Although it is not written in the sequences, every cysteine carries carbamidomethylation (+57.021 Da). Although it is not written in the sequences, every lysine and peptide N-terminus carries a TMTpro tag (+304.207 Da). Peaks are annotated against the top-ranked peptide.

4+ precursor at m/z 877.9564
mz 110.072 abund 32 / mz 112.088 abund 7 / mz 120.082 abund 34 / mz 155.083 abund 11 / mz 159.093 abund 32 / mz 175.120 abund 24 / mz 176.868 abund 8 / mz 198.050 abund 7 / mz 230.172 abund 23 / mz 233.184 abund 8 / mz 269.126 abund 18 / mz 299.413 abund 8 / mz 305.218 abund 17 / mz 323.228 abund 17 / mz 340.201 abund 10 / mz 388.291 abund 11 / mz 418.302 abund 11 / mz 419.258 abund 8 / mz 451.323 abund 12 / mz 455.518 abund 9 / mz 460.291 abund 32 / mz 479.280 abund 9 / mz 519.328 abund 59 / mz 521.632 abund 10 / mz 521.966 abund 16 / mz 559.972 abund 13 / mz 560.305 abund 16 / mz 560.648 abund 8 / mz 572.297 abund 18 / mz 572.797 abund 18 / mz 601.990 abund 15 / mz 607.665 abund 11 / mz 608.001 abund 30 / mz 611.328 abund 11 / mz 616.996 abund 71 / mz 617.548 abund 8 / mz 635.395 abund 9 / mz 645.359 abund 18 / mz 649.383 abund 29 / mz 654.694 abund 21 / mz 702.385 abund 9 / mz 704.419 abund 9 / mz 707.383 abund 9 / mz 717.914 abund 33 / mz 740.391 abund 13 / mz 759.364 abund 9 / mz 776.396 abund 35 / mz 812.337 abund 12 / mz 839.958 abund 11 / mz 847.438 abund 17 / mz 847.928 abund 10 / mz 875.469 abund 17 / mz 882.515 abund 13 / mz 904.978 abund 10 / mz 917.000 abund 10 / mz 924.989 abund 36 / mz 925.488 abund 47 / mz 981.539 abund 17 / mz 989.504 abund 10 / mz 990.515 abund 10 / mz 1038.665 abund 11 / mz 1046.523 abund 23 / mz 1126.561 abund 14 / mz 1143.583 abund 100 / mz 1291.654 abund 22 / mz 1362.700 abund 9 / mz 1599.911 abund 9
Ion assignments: y1 (175.120) | y4 (460.291) | y7 (776.396) | y8 (875.469) | y9 (989.504) | y10 (1046.523) | y11 (1143.583) | y11^2 (572.297) | b1 (419.258) | b3^2 (519.328) | b5^2 (649.383) | b6^2 (717.914) | b7^3 (521.632) | b8^3 (559.972) | b10^2 (924.989) | b10^3 (616.996) | b11^2 (981.539) | b11^3 (654.694) | b13^3 (740.391) | y7-NH3 (759.364) | y11-NH3 (1126.561) | int PG (155.083) | int PGN (269.126) | H immonium (110.072) | R-NH3 immonium (112.088) | F immonium (120.082) | W immonium (159.093) | whole tag (305.218) | b7^3 isotope (521.966) | b8^3 isotope (560.305) | y11^2 isotope (572.797) | b10^2 isotope (925.488) | y9 isotope (990.515)
Putative peptide: NWKPYHQDGNIWAFPGNVNSDSVVR [99%]
Modifications: only the fixed ones
Calculated mass: 3507.7933 Da
Intensity explained: 68%
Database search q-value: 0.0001
Protein match: Contactin associated protein-like 2 (Cntnap2, E9QNF7)
Protein positions: 123-147
Observed mass: 3507.796 Da
Residues whose order the peaks leave open: W2-K3, P4-Y5, G9-N10, W12-A13, N19-D21, S22-V24

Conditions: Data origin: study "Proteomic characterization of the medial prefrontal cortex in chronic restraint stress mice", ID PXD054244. Sample from Mus musculus. The sample: material: medial prefrontal cortex. Protein cleavage by trypsin. Mass spectrometer: Orbitrap Fusion Lumos.